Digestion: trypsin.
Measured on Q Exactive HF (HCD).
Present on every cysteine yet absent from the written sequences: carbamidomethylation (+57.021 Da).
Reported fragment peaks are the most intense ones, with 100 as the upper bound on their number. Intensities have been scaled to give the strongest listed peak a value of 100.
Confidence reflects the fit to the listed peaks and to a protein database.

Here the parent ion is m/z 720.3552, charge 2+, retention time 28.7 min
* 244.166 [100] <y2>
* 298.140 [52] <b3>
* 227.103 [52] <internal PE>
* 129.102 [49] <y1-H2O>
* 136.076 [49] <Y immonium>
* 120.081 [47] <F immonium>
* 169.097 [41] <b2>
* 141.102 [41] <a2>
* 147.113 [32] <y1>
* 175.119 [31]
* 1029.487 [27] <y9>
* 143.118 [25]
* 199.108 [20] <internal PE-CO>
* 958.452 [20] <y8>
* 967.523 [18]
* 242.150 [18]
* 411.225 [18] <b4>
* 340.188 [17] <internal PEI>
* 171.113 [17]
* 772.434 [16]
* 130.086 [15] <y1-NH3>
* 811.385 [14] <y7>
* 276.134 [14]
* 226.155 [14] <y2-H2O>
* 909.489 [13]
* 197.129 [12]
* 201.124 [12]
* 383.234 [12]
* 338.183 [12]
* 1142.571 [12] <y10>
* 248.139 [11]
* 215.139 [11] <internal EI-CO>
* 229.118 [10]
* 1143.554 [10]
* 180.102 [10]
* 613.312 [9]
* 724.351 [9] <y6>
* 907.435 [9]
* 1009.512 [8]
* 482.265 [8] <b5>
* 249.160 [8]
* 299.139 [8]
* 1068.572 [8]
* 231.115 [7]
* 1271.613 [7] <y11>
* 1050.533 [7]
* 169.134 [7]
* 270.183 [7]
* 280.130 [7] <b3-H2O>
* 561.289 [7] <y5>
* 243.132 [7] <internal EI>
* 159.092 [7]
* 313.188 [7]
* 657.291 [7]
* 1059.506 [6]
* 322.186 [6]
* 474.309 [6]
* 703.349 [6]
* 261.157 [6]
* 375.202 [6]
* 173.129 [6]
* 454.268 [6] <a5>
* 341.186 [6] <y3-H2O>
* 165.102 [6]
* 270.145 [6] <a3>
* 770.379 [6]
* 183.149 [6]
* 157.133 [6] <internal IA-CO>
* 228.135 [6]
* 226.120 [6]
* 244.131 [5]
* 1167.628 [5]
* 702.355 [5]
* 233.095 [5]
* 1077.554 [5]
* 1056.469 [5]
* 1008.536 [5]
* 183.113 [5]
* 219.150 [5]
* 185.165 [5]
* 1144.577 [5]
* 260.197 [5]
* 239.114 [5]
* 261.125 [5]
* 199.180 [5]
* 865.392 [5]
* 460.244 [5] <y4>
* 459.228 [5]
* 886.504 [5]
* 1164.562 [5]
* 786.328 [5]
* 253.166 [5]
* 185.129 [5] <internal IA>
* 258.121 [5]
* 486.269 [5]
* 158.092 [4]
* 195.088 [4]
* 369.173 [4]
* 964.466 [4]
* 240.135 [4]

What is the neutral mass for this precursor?
Result 1438.696 Da; calc: (m/z − 1.00728) × 2.

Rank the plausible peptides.
APEIAFSYTTDPK, probability 0.99

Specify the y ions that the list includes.
y1, y2, y4, y5, y6, y7, y8, y9, y10 and y11.

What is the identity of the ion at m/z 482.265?
The identity of the m/z 482.265 peak is b5: the first 5 residues (APEIA), charge 1+.

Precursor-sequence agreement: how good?
Theoretical m/z = 720.3563, thus error = -1.5 ppm.